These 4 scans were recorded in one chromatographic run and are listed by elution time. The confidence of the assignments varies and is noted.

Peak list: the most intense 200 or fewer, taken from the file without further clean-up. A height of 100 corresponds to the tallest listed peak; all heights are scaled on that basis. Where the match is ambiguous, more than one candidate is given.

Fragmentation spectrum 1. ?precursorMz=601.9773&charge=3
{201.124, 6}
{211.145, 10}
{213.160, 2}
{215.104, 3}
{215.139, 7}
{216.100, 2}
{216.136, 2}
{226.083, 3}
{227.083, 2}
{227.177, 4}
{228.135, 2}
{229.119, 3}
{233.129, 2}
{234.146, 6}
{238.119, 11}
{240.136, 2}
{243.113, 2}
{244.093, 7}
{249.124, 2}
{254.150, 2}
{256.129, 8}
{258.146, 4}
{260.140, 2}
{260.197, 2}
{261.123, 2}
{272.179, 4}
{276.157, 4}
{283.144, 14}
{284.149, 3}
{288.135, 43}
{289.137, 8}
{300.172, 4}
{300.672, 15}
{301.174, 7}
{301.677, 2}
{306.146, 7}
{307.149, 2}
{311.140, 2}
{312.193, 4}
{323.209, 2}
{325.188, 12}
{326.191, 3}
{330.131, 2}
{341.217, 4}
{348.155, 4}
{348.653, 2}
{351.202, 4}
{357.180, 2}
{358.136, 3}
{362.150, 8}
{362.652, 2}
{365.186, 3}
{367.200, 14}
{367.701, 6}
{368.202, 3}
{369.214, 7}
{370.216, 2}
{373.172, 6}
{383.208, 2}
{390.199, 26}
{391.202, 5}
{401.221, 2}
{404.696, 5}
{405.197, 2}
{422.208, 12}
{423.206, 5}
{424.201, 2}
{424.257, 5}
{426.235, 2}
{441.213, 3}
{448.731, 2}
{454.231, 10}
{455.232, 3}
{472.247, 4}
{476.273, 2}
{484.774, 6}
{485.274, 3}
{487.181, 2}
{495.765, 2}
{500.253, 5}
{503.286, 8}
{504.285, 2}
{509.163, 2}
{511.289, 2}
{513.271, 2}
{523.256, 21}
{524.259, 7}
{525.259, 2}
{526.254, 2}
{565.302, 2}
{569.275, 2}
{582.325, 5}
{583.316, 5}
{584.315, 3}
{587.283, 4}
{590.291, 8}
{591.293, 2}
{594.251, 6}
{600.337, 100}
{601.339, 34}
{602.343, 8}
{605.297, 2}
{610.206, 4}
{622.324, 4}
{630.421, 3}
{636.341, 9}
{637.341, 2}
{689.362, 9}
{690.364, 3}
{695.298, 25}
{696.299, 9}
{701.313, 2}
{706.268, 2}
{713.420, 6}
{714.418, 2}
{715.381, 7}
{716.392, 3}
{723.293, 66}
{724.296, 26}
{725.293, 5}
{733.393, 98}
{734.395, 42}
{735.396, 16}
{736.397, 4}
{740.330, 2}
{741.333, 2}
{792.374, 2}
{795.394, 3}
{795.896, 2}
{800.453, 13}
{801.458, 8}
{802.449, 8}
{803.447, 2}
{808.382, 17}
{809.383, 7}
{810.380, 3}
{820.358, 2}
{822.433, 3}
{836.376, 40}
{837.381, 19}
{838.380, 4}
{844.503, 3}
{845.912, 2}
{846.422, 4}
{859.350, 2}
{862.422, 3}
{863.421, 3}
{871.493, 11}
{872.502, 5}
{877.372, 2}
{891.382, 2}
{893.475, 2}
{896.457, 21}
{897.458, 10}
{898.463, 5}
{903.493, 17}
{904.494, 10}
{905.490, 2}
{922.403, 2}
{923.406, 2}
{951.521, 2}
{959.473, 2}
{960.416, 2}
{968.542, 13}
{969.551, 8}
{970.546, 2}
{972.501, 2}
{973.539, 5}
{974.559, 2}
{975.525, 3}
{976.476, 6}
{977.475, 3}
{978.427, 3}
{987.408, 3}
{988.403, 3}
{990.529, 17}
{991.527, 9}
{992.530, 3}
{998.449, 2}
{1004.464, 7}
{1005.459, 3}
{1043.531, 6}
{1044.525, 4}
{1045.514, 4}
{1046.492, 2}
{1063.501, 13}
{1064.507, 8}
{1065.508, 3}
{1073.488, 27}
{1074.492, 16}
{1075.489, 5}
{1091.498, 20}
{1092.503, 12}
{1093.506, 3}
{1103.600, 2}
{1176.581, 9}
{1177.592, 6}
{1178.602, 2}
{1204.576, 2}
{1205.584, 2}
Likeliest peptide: LTENNEIPASIPINEK with a sodium ion in place of a proton (+21.982 Da); the site is not settled 90%
Identified fragments:
600.337  y5
723.293  b6
836.376  b7
601.339  y5 isotope
1073.488  b10-H2O
724.296  b6 isotope
390.199  y3
695.298  a6
1091.498  b10
837.381  b7 isotope
808.382  a7
1074.492  b10-H2O isotope
300.672  y5²⁺
968.542  y9
1063.501  a10
800.453  y7
1092.503  b10 isotope
325.188  int(PIN)
871.493  y8
238.119  int(PAS-H2O)
454.231  int(NEIP)
696.299  a6 isotope
1176.581  a11
503.286  y4
969.551  y9 isotope
256.129  int(PAS)
801.458  y7 isotope
1064.507  a10 isotope
602.343  y5 2nd isotope
809.383  a7 isotope
301.174  y5²⁺ isotope
215.139  b2
1004.464  b9
369.214  int(IPAS)
484.774  y9²⁺
594.251  b5
373.172  y3-NH3
713.420  y6
1177.592  a11 isotope
976.476  a9
1075.489  b10-H2O 2nd isotope
582.325  y5-H2O
391.202  y3 isotope
872.502  y8 isotope
838.380  b7 2nd isotope
276.157  y2
258.146  y2-H2O
348.155  b3-H2O
1093.506  b10 2nd isotope
977.475  a9 isotope
1065.508  a10 2nd isotope
485.274  y4-H2O
795.394  y14²⁺
455.232  int(NEIP) isotope
358.136  int(NNE)
810.380  a7 2nd isotope
326.191  int(PIN) isotope
795.896  y14²⁺ isotope
714.418  y6 isotope
1204.576  b11
357.180  int(NEI)
970.546  y9 2nd isotope
370.216  int(IPAS) isotope
1205.584  b11 isotope
845.912  y15²⁺
301.677  y5²⁺ 2nd isotope
1178.602  a11 2nd isotope
951.521  y9-NH3
504.285  y4 isotope
706.268  b6-NH3
509.163  int(E[Cation:Na]NNE)

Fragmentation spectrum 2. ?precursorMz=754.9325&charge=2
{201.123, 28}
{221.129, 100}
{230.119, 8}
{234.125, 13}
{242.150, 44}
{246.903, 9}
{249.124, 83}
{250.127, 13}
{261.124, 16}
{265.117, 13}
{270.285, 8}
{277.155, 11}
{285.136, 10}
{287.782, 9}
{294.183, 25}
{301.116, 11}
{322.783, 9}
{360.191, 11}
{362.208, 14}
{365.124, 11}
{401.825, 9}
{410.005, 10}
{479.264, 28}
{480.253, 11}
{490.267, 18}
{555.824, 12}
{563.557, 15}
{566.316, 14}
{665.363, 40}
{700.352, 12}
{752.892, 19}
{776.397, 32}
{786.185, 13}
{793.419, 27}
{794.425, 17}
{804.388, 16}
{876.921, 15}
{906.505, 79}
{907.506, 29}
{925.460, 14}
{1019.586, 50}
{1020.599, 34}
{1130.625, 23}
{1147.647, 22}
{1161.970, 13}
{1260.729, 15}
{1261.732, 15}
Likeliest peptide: TFLQLLQK[Carboxymethyl]GQFK 75%
Identified fragments:
221.129  a2
249.124  b2
906.505  y7
1019.586  y8
242.150  int(LQ)
665.363  y5
776.397  y6-NH3
907.506  y7 isotope
479.264  y4
793.419  y6
294.183  y2
1130.625  y9-NH3
1147.647  y9
490.267  b4
794.425  y6 isotope
1260.729  y10
1261.732  y10 isotope
362.208  b3
250.127  b2 isotope
277.155  y2-NH3

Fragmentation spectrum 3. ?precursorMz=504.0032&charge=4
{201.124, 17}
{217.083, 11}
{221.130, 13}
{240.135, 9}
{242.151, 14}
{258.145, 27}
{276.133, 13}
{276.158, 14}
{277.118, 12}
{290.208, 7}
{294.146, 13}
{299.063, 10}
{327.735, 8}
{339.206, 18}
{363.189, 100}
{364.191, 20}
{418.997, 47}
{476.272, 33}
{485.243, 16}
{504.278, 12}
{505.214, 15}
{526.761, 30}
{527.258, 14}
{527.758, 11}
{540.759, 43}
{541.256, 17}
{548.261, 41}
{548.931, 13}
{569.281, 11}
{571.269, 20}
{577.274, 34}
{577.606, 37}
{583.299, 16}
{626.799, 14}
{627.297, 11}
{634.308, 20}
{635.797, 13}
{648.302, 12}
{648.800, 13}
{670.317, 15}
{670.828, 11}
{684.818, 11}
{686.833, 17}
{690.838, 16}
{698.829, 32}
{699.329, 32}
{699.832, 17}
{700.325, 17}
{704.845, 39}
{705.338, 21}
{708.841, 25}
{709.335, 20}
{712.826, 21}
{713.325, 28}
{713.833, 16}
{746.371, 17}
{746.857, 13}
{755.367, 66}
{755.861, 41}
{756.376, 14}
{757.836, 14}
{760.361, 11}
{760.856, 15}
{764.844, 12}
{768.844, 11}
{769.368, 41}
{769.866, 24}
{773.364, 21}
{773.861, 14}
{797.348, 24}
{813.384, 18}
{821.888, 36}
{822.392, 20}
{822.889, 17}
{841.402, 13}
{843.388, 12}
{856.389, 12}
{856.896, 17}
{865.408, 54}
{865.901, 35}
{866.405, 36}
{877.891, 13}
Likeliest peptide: LGISPEFGLQITNEISEK and a calcium ion in place of two protons (+37.947 Da), position not fixed by the fragments 40%
Identified fragments:
363.189  y3
865.408  y15²⁺
821.888  y14²⁺
476.272  y4
258.145  y2-H2O
773.364  y13²⁺
822.392  y14²⁺ isotope
364.191  y3 isotope
813.384  y14-NH3²⁺
822.889  y14²⁺ 2nd isotope
856.896  y15-NH3²⁺
773.861  y13²⁺ isotope
276.158  y2
856.389  y15-H2O²⁺
764.844  y13-NH3²⁺

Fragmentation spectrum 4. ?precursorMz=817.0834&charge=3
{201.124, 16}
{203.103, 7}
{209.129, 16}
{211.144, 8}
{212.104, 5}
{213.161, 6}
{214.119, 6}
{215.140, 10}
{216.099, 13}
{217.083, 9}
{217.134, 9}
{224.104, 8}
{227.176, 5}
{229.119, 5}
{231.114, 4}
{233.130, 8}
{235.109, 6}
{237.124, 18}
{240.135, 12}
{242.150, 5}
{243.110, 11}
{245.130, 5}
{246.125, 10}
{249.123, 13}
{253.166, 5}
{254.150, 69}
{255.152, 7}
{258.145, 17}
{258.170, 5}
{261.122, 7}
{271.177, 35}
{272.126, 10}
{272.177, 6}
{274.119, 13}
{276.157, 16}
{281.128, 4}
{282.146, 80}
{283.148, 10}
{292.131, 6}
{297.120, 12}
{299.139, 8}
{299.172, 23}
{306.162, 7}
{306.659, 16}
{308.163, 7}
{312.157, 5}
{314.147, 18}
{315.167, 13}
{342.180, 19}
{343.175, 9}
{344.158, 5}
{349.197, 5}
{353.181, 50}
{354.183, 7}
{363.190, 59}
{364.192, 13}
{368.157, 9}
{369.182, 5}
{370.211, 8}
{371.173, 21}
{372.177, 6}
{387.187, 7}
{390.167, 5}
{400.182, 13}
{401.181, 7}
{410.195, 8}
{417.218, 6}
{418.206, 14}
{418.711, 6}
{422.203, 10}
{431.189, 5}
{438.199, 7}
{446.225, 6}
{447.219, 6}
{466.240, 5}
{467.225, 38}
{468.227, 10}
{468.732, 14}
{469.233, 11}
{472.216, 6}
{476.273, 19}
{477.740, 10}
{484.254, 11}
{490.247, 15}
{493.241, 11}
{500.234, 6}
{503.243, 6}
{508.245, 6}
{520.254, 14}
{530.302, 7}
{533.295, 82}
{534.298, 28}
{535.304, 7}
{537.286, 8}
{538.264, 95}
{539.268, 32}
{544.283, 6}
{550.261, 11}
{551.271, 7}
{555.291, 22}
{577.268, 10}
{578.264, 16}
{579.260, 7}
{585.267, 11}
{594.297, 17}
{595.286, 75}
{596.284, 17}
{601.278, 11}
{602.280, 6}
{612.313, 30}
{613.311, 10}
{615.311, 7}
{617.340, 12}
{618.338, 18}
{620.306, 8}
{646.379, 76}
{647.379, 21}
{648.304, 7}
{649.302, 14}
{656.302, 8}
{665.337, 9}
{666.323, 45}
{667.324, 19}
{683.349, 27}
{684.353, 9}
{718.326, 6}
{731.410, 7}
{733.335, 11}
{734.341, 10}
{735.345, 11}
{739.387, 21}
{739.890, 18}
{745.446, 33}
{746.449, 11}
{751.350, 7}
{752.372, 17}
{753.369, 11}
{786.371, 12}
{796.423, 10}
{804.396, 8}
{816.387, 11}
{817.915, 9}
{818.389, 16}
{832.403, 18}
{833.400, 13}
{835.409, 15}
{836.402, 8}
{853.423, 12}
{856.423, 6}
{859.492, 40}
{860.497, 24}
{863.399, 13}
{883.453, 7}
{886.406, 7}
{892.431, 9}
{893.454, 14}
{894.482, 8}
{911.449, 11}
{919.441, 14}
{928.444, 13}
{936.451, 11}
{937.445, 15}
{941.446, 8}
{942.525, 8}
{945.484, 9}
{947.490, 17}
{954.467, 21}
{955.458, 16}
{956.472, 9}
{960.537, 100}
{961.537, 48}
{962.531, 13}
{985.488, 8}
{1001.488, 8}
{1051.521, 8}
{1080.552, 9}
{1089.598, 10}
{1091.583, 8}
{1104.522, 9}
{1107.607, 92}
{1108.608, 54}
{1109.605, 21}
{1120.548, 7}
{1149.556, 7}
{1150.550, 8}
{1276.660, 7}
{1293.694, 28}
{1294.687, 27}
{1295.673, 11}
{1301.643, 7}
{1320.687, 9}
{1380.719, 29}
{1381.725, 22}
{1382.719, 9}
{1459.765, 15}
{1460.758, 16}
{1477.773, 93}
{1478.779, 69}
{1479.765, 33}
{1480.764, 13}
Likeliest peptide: unassigned

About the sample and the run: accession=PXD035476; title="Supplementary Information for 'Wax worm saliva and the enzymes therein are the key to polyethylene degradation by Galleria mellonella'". Species sampled: Galleria mellonella. Saliva diluted in Tris-Cl/NaCl/DTT/glycerol buffer; tryptic peptides separated on Easy-nLC 1000 with PepMap C18 (15 cm), 60 min gradient; Q Exactive HF, data-dependent top-15 HCD, positive mode; Sequest/Proteome Discoverer search. Sample details: material: saliva; time: larva; medium: beeswax. The digesting enzyme was trypsin. Analysis was carried out on Q Exactive HF.